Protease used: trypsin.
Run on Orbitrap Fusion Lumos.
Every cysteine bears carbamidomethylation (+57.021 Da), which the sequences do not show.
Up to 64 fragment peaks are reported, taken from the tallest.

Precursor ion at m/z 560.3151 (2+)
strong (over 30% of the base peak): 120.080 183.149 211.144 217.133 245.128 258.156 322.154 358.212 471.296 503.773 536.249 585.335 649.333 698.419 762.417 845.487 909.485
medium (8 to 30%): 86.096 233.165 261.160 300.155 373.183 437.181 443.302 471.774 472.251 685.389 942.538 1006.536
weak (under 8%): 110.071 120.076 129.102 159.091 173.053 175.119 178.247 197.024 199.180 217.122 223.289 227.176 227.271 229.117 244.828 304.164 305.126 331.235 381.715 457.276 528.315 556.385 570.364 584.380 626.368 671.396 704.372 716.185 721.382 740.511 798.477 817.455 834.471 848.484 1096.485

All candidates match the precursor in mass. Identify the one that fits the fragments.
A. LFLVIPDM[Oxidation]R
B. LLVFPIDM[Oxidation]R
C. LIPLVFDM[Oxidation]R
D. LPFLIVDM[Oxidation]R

D, peptide LPFLIVDM[Oxidation]R.

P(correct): 99%
Assigned peaks: imm L/I 86.096; imm F 120.080; y1+ 175.119; a2+ 183.149; internal LI-CO 199.180; b2+ 211.144; internal PF-CO 217.133; internal LI 227.176; internal FL-CO 233.165; internal PF 245.128; y2-CH4SO+ 258.156; internal FL 261.160; y2-NH3+ 305.126; y2+ 322.154; b3+ 358.212; y3-CH4SO+ 373.183; y6++ 381.715; y3+ 437.181; a4+ 443.302; b4+ 471.296; y8-CH4SO++ 471.774; y4-CH4SO+ 472.251; y8++ 503.773; precursor-CH4SO++ 528.315; y4+ 536.249; a5+ 556.385; internal PFLIV 570.364; b5+ 584.380; y5-CH4SO+ 585.335; y5+ 649.333; internal PFLIVD 685.389; y6-CH4SO+ 698.419; y6+ 762.417; b7+ 798.477; y7-CH4SO+ 845.487; y7+ 909.485; y8-CH4SO+ 942.538; y8+ 1006.536